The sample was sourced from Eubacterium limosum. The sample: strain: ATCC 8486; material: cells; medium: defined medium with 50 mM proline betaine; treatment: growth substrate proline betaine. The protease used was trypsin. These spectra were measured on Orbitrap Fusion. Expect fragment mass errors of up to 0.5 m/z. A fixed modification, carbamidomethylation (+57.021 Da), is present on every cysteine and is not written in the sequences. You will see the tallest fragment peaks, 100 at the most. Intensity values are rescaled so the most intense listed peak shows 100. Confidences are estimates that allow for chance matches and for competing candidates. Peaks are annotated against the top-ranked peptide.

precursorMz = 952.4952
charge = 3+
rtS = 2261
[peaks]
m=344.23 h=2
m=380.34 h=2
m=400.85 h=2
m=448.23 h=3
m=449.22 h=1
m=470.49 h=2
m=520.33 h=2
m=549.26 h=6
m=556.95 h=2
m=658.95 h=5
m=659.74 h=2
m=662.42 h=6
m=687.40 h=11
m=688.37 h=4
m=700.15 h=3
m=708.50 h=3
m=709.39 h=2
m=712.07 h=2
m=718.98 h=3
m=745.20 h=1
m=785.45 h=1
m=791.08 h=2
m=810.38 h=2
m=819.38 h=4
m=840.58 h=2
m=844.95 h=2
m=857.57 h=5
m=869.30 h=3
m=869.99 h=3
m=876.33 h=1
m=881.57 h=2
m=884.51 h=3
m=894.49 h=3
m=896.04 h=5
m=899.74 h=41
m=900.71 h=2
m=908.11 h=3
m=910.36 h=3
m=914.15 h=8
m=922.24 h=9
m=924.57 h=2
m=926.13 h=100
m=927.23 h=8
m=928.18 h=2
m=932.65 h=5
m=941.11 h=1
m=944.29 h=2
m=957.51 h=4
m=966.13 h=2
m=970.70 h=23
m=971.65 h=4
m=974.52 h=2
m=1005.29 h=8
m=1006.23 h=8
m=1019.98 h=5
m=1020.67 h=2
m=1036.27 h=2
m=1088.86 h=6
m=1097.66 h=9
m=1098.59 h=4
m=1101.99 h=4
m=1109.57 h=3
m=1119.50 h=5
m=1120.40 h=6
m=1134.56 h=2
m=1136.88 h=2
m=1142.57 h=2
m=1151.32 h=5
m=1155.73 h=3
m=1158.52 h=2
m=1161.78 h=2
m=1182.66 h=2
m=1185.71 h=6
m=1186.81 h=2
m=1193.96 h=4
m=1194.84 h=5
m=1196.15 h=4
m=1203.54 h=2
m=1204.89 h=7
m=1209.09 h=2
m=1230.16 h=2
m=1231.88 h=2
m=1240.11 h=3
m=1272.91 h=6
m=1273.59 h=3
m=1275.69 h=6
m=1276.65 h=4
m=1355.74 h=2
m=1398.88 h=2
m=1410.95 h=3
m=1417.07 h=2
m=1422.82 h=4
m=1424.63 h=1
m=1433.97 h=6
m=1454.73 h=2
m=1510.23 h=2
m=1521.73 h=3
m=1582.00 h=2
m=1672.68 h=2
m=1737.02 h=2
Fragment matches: 448.23: y4 | 549.26: y5 | 662.42: y6 | 1119.50: y10 | 1275.69: y12 | 1422.82: y13 | 1521.73: y14 | 1109.57: y21++ | 1272.91: y25++ | 1433.97: b15 | 1737.02: b18 | 926.13: b19++ | 1097.66: b22++ | 658.95: b14-H2O++ | 708.50: b15-H2O++ | 1276.65: y12 13C
Likeliest peptide: VVISAPAGNDLPTVVFGVNEDVLTADDK
ID confidence: 0.90
Modified residues: none; Formula: C126H203N31O44; Precursor mass error: +1.3 ppm; Intensity explained: 35%; Bonds covered: 10 of 27; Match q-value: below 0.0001; Protein match: Glyceraldehyde-3-phosphate dehydrogenase (gap, A0AAC9QQJ1); Protein's organism: Eubacterium limosum; Observed mass: 2854.464 Da; Order taken from the database: V1-I3, S4-A7, G8-V14, G17-V18, E20-V22, A25-K28